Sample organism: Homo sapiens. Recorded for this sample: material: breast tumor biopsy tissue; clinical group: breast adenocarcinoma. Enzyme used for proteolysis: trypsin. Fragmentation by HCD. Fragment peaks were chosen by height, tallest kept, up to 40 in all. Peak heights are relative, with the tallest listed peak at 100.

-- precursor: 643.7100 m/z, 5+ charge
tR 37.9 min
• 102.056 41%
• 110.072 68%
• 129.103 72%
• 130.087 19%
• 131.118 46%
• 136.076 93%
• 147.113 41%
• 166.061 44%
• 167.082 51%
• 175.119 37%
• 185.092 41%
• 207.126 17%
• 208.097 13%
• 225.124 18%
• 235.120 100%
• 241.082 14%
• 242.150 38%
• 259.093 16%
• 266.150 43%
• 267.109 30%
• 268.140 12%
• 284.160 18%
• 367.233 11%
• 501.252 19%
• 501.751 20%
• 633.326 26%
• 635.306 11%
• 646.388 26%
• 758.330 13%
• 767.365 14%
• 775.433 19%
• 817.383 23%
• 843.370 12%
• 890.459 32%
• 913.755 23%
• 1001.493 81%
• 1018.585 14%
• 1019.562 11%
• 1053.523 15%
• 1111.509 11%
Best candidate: LQPHPGLEKKEEEEEEEEYDEGSNLKK picked at isotope +1
Reliability: 60%
Could also be: anything else, 40%
Peak labels: 136.076 Y immonium, 129.103 y1-H2O, 110.072 H immonium, 147.113 y1, 102.056 E immonium, 242.150 b2, 890.459 y8, 646.388 y6, 775.433 y7, 130.087 y1-NH3, 225.124 b2-NH3, 1053.523 y9